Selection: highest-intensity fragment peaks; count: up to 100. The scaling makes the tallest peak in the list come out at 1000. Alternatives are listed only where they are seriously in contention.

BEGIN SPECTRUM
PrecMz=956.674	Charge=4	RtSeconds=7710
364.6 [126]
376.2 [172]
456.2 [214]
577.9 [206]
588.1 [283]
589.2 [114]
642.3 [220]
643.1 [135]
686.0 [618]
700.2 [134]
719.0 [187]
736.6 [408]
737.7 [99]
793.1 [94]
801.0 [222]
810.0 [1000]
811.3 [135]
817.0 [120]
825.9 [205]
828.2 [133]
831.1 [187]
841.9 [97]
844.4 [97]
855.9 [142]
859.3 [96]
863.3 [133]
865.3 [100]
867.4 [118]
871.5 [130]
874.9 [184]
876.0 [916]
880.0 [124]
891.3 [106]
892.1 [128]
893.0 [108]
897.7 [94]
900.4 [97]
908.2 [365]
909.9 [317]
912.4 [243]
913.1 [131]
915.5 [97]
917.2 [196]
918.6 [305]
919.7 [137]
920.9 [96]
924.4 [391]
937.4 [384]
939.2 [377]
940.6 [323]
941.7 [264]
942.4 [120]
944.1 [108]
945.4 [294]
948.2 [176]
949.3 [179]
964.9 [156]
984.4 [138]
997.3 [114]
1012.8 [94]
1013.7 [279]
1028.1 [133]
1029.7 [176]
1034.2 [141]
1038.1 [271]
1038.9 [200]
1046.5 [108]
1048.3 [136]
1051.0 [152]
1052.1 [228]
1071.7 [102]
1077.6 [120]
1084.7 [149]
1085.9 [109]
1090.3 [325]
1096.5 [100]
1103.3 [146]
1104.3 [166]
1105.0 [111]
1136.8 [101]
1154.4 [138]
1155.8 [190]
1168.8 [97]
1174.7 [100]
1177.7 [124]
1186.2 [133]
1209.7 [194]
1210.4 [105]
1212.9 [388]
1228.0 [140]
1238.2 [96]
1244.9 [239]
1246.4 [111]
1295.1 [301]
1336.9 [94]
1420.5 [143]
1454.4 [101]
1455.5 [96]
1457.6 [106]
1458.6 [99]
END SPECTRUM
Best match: (ac)-M(ox)NGPVDGLC(cam)DHSLSEEGAFMFTSESVGEGHPDK(tmt) (prob. 0.98)
Monoisotopic mass: 3822.6650 Da; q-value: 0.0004; Source protein: S-adenosylmethionine synthase isoform type-1 (Mat1a, Q91X83); Species: Mus musculus; Order not shown by the fragments: M1-V5, D6-E15, G17-F19, S23-D32
Ions assigned: 376.2 -> y1; 686.0 -> y11++; 736.6 -> y12++; 810.0 -> y13++; 900.4 -> b16++; 984.4 -> b9-H2O or y16++; 1038.1 -> b19++; 1077.6 -> y18++; 1090.3 -> y28+++

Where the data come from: The sample material stems from Mus musculus. Enzyme used for proteolysis: trypsin. Precursor fragmentation: CID. Low-resolution MS/MS; allow 0.5 m/z on fragment masses.